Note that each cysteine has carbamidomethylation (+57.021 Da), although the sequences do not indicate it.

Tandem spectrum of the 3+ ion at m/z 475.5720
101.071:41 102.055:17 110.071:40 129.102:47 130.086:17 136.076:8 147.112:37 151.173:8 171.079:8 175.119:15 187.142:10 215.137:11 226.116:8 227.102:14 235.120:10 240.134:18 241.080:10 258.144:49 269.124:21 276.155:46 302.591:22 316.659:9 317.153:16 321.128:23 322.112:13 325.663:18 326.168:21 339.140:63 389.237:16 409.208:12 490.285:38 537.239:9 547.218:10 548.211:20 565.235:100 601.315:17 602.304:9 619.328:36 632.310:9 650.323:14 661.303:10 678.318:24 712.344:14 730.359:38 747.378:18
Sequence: SNHPEIQETIEK
P(correct): 99%
Mods: none; Monoisotopic mass: 1423.6943 Da; Explained intensity: 75%; Bond coverage: 8 of 11; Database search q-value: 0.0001; Observed mass: 1423.694 Da
Annotated peaks: 147.11 y1 +K; 276.16 y2 +E; 389.24 y3 +I; 490.29 y4 +T; 619.33 y5 +E; 339.14 b3 +SNH; 565.24 b5 +PE; 678.32 b6 +I; 129.10 y1-18; 130.09 y1-17; 258.14 y2-18; 601.32 y5-18; 602.30 y5-17; 730.36 y6-17; 321.13 b3-18; 322.11 b3-17; 548.21 b5-17; 537.24 a5; 650.32 a6; 187.14 internal-TI-28; 215.14 internal-TI; 227.10 internal-PE; 235.12 internal-HP; 101.07 imm. Q; 102.06 imm. E; 110.07 imm. H

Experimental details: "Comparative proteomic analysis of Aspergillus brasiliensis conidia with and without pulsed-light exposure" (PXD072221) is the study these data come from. Material from Aspergillus brasiliensis CBS 101740 was analysed. Recorded for this sample: strain: CBS 101740; material: conidia; treatment: untreated control; dose: 0 J/cm2. Enzyme used for proteolysis: trypsin. MS/MS acquired on Q Exactive HF.